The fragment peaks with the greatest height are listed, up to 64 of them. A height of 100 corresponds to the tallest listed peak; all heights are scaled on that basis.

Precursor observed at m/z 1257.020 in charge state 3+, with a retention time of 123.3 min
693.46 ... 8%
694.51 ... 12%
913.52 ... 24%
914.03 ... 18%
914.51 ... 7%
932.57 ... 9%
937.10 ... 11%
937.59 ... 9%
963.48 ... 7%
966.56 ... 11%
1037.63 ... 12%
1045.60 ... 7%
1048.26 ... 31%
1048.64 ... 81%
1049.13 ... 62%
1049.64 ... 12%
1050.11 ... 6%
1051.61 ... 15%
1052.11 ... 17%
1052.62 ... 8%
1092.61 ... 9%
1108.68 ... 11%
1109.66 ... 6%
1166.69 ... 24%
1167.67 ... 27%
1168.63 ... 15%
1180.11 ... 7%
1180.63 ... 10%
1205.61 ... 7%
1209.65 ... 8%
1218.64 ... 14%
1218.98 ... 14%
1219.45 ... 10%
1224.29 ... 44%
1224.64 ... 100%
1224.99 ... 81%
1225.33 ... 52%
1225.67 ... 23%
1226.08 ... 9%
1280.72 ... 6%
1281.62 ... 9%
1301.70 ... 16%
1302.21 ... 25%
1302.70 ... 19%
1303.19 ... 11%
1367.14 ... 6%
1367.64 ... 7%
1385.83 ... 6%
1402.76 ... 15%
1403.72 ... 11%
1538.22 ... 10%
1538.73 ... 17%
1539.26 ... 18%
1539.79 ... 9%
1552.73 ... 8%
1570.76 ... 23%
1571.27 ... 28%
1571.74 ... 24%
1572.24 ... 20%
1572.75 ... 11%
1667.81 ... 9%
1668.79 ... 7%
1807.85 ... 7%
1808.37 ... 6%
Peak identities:
932.57: y9
1045.60: y10
1402.76: y11
937.10: y15^2
1051.61: y17^2
1301.70: y22^2
1538.73: y26^2
694.51: b4
1167.67: b8
1224.64: b9
1552.73: b12
1667.81: b13
1385.83: y11-17
1168.63: b8 isotope
1403.72: y11 isotope
1668.79: b13 isotope
Suggested sequence: [+229.1629]-IITHPNFN[+0.9840]GNTLDNDIMLIK[+229.1629]LSSPATLNSR - moderate; else [+229.1629]-IITHPNFNGNTLDNDIMLIK[+229.1629]LSSPATLNSR isolated at M+1 - very weak
Observed mass: 3768.038 Da

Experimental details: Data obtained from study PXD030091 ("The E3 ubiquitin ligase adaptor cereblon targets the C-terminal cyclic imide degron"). The study's record names Homo sapiens and Bos taurus. Sample details: material: eye lens; extract: tryptic peptides, high-pH reversed-phase fraction; fraction: 4. The peptides result from digestion with trypsin. Acquired on Orbitrap Fusion Lumos with CID. Expect fragment mass errors of up to 0.5 m/z.